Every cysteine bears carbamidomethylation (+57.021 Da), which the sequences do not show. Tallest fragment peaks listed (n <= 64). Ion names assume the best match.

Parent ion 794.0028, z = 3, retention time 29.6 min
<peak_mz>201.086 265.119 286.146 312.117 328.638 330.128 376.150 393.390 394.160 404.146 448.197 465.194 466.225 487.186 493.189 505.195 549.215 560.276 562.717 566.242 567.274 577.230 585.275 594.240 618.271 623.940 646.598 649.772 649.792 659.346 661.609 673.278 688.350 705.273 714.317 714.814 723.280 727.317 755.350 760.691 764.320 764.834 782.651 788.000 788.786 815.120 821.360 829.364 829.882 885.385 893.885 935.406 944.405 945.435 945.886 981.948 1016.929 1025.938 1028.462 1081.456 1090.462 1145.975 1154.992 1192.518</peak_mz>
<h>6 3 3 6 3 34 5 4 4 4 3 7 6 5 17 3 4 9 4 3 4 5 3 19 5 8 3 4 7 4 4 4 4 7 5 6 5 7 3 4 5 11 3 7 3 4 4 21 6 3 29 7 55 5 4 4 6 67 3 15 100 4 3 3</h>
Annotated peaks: y_4 466.225; y_5 +T 567.274; y_7 +ST 755.350; y_10^2 +REE 585.275; y_11^2 +E 649.792; y_12^2 +E 714.317; y_13^2 +T 764.834; y_14^2 +E 829.364; y_15^2 +E 893.885; y_16^2 +T 944.405; y_17^2 +Y 1025.938; y_18^2 +E 1090.462; y_19^2 +E 1154.992; b_2 +AE 201.086; b_3 +E 330.128; b_4 +Y 493.189; b_5 +T 594.240; b_6 +E 723.280; y_15-17^2 885.385; y_16-18^2 935.406; y_17-18^2 1016.929; y_18-18^2 1081.456; y_19-18^2 1145.975; b_3-18 312.117; b_6-18 705.273; a_4 465.194; a_5 566.242; precursor-18^3 788.000; int. YT 265.119; int. EYT-18 376.150; int. EYT 394.160; y_12^2 isotope 714.814
Potential peptides:
#1 AEEYTEETEEREESTTGFDK - 0.99
PTMs: none
Precursor error: -0.3 ppm
Share of listed intensity explained: 78%
Bonds covered: 13 of 19
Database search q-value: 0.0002
Source protein: Thyroid hormone receptor-associated protein 3 (THRAP3, Q9Y2W1)
Protein's organism: Homo sapiens
Measured neutral mass: 2378.987 Da

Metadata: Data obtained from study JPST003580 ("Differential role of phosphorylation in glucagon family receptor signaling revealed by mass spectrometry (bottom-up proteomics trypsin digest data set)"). Material from Homo sapiens was analysed. Sample conditions: strain: FreeStyle 293-F; material: cells; treatment: glucagon (1-29); dose: 1 µM; time: 10 min. Enzyme used for proteolysis: trypsin.